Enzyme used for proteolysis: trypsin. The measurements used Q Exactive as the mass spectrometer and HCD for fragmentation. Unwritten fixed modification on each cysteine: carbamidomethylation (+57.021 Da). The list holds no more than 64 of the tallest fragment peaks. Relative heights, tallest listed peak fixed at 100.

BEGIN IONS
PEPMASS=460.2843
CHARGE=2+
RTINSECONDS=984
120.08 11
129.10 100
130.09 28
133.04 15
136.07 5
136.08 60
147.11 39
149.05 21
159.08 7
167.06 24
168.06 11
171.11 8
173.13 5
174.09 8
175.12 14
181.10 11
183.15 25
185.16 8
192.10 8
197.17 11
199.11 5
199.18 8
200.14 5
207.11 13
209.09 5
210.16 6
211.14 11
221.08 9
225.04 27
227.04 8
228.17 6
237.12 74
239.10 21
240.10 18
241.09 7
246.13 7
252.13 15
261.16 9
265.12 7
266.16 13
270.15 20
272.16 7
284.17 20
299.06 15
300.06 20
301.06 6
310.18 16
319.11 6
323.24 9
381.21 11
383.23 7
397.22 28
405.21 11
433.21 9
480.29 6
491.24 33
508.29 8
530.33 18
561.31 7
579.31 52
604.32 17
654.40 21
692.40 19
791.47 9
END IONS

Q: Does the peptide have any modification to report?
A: Modifications to report: none.

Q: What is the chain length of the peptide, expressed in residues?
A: A total of 8 residues.

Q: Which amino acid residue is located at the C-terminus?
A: Lysine, written K.

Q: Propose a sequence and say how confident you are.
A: KVIPTAYK (firm)

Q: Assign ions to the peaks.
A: 129.10 [y1-H2O+], 130.09 [y1-NH3+], 136.08 [immonium Y], 147.11 [y1+], 210.16 [b2-H2O+], 211.14 [b2-NH3+], 228.17 [b2+], 252.13 [internal PTA-H2O], 270.15 [internal PTA], 310.18 [y2+], 323.24 [b3-H2O+], 381.21 [y3+], 433.21 [internal PTAY], 561.31 [y5-H2O+], 579.31 [y5+], 692.40 [y6+], 791.47 [y7+]

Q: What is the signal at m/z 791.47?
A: The peak at m/z 791.47 is the ion y7+, which here means the last 7 residues (VIPTAYK), charge 1+.

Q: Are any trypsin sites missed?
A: The enzyme failed to cut after K1, giving a count of 1.

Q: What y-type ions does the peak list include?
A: y1, y2, y3, y5, y6 and y7.

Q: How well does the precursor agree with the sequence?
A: Calculated m/z: 460.2842; error: +0.2 ppm.